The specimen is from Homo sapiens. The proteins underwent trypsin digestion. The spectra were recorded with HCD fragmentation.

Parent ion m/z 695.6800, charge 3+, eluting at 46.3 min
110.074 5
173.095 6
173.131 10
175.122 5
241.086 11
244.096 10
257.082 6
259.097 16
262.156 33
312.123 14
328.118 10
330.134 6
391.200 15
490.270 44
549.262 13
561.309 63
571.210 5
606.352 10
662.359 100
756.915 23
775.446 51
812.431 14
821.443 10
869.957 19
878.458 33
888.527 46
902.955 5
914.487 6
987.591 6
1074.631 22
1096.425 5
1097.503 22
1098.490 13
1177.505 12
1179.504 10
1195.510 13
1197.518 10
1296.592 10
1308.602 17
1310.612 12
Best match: (ac)-DTANEAETHSVLLTAVESR
ID confidence: confident
Modifications: acetylation on the N-terminus | Calculated monoisotopic mass: 2084.0022 Da | Explained intensity: 80% | Taxon: Homo sapiens | Observed mass: 2084.018 Da | Order taken from the database: D1-T2, A6-T8
Fragment assignments:
imm. H: 110.074
TA internal: 173.095
y1+: 175.122
b2-H2O+: 241.086
NE internal: 244.096
b2+: 259.097
y2+: 262.156
b3-H2O+: 312.123
b3+: 330.134
y3+: 391.200
y4+: 490.270
y5+: 561.309
y11++: 606.352
y6+: 662.359
y14++: 756.915
y7+: 775.446
y15-H2O++: 812.431
y15++: 821.443
y16-NH3++: 869.957
y16++: 878.458
y8+: 888.527
y9+: 987.591
y10+: 1074.631
b11-H2O+: 1179.504
b11+: 1197.518
b12+: 1310.612